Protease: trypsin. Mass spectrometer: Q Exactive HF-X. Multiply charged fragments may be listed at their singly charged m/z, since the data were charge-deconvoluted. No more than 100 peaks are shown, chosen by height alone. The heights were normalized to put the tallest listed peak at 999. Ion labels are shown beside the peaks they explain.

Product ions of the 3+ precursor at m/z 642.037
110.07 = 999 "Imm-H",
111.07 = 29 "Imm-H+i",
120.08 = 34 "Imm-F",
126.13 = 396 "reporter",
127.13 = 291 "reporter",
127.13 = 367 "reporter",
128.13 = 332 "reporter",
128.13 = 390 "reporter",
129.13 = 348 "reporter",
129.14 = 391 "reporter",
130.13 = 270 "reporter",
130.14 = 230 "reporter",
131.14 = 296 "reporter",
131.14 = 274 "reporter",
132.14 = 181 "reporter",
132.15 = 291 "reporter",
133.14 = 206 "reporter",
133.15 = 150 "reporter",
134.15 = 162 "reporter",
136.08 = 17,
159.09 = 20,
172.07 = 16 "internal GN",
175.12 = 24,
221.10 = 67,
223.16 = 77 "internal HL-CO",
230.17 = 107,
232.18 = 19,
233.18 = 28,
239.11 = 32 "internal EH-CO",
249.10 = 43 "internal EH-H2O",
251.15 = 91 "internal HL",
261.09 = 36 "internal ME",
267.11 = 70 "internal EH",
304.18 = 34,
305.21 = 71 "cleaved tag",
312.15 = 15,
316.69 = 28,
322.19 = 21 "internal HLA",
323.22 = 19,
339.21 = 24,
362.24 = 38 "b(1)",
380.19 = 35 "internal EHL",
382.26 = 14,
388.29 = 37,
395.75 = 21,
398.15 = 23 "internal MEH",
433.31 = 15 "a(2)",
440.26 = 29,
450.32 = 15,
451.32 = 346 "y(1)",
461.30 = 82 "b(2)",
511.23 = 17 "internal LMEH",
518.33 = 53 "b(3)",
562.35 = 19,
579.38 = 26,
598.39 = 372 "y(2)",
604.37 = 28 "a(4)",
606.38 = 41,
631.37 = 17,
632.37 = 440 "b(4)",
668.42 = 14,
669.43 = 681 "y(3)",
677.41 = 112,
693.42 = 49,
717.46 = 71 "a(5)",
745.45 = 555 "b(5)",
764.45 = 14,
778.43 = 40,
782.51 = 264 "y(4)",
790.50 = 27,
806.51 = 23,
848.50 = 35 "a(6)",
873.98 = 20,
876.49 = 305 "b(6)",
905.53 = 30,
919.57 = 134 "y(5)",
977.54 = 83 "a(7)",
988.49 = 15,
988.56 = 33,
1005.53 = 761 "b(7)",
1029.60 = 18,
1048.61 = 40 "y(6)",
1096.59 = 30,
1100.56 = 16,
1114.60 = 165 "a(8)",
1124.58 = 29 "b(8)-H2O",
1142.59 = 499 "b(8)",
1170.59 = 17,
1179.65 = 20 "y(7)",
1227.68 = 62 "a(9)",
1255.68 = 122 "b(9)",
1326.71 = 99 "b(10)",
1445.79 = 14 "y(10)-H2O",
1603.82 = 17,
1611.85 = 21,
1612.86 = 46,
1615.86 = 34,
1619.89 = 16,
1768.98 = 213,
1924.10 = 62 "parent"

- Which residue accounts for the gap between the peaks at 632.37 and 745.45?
  Peak-to-peak difference 113.08; matches leucine or isoleucine (L/I), residue mass 113.08.

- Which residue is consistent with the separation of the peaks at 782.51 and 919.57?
  That is a gap of 137.06, so it matches histidine (H) (residue mass 137.06).

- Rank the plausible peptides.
  (tmtpro)-GVGNLMEHLAFK(tmtpro) [99%]

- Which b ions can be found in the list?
  b1, b2, b3, b4, b5, b6, b7, b8, b9 and b10.

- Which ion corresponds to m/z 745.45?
  Identity of m/z 745.45: b(5) - the first 5 residues (GVGNL), charge 1+.

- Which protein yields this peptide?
  Cytochrome b-c1 complex subunit 1, mitochondrial (LOC103055348, A0A9F2MWI5), residues 89 to 100.